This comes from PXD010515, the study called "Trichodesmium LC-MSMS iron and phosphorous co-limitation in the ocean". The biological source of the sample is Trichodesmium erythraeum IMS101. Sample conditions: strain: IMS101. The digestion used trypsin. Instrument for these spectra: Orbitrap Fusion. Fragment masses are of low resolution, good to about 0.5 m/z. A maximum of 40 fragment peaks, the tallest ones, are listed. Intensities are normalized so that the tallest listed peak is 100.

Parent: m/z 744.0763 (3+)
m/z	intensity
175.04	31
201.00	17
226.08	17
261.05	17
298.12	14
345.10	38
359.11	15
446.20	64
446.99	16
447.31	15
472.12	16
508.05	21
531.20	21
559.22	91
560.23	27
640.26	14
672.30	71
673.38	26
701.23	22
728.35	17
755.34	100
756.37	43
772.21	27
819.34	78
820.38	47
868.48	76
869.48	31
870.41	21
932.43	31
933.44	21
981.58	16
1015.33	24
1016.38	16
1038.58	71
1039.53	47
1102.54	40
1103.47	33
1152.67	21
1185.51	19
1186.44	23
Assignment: DKDSIAAANELGLIM[Oxidation]ILTGIR
ID confidence: confident, 99%
Other possibilities: none found
PTMs: oxidation on M15
Elemental formula: C96H168N26O32S
Backbone bonds with an ion: 13 of 20
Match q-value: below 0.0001
From protein: Bifunctional purine biosynthesis protein PurH (purH, Q116T4)
Position in protein: 493-513
Measured neutral mass: 2229.207 Da
Order not fixed by the main ion series: D1-D3, S4-A7, N9-E10, G19-I20
Fragment ions: y(5) = 559.22, y(7) = 819.34, y(6) = 672.30, y(4) = 446.20, y(7) 13C = 820.38, y(10) = 1102.54, y(3) = 345.10, y(10) 13C = 1103.47, y(1) = 175.04, y(8) = 932.43, y(5) 13C = 560.23, b(8) = 772.21, y(6) 13C = 673.38, b(10) = 1015.33, b(7) = 701.23, y(8) 13C = 933.44, b(10)^2 = 508.05, a(5) = 531.20, b(12) = 1185.51, b(2)-H2O = 226.08, b(10) 13C = 1016.38, b(3) = 359.11